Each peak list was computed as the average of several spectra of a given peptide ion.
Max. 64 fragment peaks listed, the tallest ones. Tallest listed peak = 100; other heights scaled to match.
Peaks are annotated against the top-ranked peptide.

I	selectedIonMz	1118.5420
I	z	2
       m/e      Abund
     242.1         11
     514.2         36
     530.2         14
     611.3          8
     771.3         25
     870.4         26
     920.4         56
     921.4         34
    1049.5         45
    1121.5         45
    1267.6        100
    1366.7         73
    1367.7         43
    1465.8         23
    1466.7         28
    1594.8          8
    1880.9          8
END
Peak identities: 242.1 b3+, 771.3 b8+, 870.4 b9+, 920.4 y8+, 921.4 y8+ isotope, 1049.5 y9+, 1267.6 y11+, 1366.7 y12+, 1367.7 y12+ isotope, 1465.8 y13+, 1594.8 y14+
Top hit: AAVDPSTEVVFAESPDAEFVR, probable, 90%
Modified residues: none | Bonds covered: 7 of 20

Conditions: Species: Zea mays. The peptide ions were fragmented by HCD. Fragment m/z values are accurate only to about 0.5.